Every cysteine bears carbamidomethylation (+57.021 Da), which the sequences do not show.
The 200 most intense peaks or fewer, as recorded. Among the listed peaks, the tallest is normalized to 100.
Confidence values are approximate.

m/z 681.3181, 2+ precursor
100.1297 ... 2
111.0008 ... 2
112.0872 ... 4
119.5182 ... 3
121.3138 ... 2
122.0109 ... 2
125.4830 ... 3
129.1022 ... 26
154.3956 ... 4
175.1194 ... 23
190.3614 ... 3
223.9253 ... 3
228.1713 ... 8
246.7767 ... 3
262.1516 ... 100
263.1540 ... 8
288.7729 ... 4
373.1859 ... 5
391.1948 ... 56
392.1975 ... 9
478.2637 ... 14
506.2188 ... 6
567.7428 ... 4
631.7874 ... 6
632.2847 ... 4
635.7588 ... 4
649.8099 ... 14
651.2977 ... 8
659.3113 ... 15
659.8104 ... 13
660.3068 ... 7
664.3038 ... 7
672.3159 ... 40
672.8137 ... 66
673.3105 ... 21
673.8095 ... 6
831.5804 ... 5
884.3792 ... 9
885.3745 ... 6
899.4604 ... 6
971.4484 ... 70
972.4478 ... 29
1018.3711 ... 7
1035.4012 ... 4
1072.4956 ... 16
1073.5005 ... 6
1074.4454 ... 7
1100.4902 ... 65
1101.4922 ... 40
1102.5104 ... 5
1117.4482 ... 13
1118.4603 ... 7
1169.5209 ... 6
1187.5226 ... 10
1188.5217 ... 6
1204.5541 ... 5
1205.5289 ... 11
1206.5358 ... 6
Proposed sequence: VKVETYNDESR + a sodium ion in place of a proton (+21.982 Da) (site open), probability 0.90
Fragment annotation: 262.15 = y2, 971.45 = b8, 672.81 = parent-NH3++, 1100.49 = b9, 391.19 = y3, 672.32 = parent-H2O++, 1101.49 = b9 isotope, 972.45 = b8 isotope, 175.12 = y1, 673.31 = parent-NH3++ isotope, 1072.50 = a9, 478.26 = b4, 1117.45 = y9-NH3, 1187.52 = b10, 884.38 = y7, 392.20 = y3 isotope, 228.17 = b2, 263.15 = y2 isotope, 1118.46 = y9-NH3 isotope, 1018.37 = y8-NH3, 631.79 = y10++, 1188.52 = b10 isotope, 885.37 = y7 isotope, 1073.50 = a9 isotope, 1169.52 = b10-H2O, 506.22 = y4, 673.81 = parent-NH3++ 2nd isotope, 373.19 = y3-H2O, 632.28 = y10++ isotope, 1035.40 = y8, 567.74 = y9++, 112.09 = R-NH3 immonium

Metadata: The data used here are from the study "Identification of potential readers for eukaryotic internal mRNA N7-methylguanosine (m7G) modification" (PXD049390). The material is from Homo sapiens. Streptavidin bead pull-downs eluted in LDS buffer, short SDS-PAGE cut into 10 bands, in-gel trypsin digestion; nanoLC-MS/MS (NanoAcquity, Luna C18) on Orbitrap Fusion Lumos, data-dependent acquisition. The sample: strain: HepG2; material: cell lysate; extract: biotinylated RNA probe streptavidin pull-down; fraction: gel band 04. The proteins had been digested by trypsin. Spectra from Orbitrap Fusion Lumos.